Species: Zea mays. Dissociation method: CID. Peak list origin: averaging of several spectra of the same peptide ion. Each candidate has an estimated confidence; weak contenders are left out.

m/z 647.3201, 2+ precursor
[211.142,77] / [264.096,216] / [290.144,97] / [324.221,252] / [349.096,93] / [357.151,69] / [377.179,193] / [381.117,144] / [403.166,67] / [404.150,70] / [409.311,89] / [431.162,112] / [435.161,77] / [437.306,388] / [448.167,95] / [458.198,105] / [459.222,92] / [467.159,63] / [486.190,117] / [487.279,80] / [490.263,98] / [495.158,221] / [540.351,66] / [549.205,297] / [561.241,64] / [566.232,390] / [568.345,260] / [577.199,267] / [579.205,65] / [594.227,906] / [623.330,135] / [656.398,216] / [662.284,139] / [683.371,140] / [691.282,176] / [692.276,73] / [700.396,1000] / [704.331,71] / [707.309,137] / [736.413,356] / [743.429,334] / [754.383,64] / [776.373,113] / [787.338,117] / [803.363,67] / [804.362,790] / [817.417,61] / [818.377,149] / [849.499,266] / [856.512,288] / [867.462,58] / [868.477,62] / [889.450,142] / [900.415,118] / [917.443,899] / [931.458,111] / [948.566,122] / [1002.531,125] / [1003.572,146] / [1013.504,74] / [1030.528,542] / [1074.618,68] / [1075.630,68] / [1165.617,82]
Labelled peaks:
ion	m/z
y2 +MN	264.096
y3 +L	377.179
y4 +L	490.263
y6 +PL	700.396
b3 +YGC[+57.0215]	381.117
b4 +N	495.158
b5 +V	594.227
b6 +P	691.282
b7 +L	804.362
b8 +L	917.443
b9 +L	1030.528
y6-NH3	683.371
b5-NH3	577.199
b7-NH3	787.338
b8-NH3	900.415
b9-NH3	1013.504
a4	467.159
a5	566.232
a7	776.373
a8	889.450
a9	1002.531
int PL	211.142
int PLL	324.221
int GC[+57.0215]NV	431.162
int PLLL	437.306
int PLLLM	568.345
b6+i	692.276
Top hit: YGC[+57.0215]NVPLLLMN (confidence 0.99)
Modified residues: carbamidomethylation on C3
Chemical formula: C57H92N14O16S2
Monoisotopic mass: 1292.6257 Da
Bonds covered: 7 of 10